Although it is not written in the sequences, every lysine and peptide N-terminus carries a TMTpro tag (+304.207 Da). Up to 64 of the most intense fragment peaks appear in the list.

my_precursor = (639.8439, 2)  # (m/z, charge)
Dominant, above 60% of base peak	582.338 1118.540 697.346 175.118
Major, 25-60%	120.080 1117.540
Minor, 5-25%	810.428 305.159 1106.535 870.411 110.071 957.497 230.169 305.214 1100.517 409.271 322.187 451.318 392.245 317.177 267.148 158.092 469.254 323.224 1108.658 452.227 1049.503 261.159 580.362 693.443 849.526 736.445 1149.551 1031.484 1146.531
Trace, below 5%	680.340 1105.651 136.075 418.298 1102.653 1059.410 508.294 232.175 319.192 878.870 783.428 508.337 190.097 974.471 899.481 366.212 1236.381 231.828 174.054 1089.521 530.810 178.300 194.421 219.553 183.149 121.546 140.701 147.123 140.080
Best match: SW(kyn)DIFFR
Reliability: high, 90%
Molecular formula: C55[13C]7H88N12[15N]2O15
Monoisotopic mass: 1277.6729 Da
Precursor error: +0.3 ppm
Bond coverage: 5 of 6
Protein match: 2-oxoglutarate dehydrogenase complex component E1 (Ogdh, Q60597)
Location: 75-81
Organism: Mus musculus
Explained peaks: 120.08: F immonium, 158.09: y1-NH3, 175.12: y1, 261.16: IF internal, 305.16: y2-NH3, 305.21: intact tag, 322.19: y2, 392.25: b1, 452.23: y3-NH3, 469.25: y3, 582.34: y4, 680.34: y5-NH3, 697.35: b3, 810.43: b4, 870.41: y6-NH3, 957.50: b5

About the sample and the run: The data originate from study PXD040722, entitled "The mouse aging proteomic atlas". The biological source of the sample is Mus musculus. Sample conditions: strain: C57BL/6J; genotype: wild type; mixed in run: ages 6, 15, 24 and 30 months. Digested with trypsin. Tandem mass spectra were obtained on Orbitrap Fusion Lumos.